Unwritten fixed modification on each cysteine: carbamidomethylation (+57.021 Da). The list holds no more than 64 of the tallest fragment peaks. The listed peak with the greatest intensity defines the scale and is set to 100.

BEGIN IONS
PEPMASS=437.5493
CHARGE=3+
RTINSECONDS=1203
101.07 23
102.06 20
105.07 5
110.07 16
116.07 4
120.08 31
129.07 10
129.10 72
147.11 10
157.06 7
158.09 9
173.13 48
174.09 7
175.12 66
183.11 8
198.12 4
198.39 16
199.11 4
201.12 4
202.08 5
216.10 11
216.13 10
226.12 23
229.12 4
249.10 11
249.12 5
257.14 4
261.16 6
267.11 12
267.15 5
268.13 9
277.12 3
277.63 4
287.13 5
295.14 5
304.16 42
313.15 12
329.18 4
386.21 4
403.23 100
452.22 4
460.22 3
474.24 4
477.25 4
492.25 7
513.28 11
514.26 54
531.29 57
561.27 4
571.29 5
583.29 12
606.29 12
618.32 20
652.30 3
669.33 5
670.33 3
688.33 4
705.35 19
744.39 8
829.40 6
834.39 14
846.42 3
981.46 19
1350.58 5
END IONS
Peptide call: NSKFESSQVER
Confidence: 0.99
PTMs: none; Monoisotopic mass: 1309.6262 Da; Error: -0.1 ppm; Share of listed intensity explained: 63%; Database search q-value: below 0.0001; Organism: Schistosoma mansoni; Order taken from the database: N1-S2
Explained peaks: [(403.23, "y3"), (175.12, "y1"), (531.29, "y4"), (514.26, "y4-17"), (304.16, "y2"), (120.08, "imm F"), (101.07, "imm Q"), (618.32, "y5"), (102.06, "imm E"), (981.46, "y8"), (705.35, "y6"), (834.39, "y7"), (313.15, "b3-17"), (606.29, "b5"), (216.10, "internal-SQ"), (513.28, "y4-18"), (216.13, "internal-SK"), (158.09, "y1-17"), (492.25, "internal-SKFE"), (174.09, "a2"), (287.13, "y2-17"), (202.08, "b2"), (249.12, "internal-FE-28"), (688.33, "y6-17"), (201.12, "internal-VE-28"), (386.21, "y3-17"), (198.12, "internal-SK-18"), (229.12, "internal-VE"), (477.25, "b4"), (257.14, "y4-18^2"), (277.12, "internal-FE"), (460.22, "b4-17")]

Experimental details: The sample under study is from Schistosoma mansoni. Recorded for this sample: material: esophageal fragment; time: adult, 45 days after mouse infection. Digest: trypsin.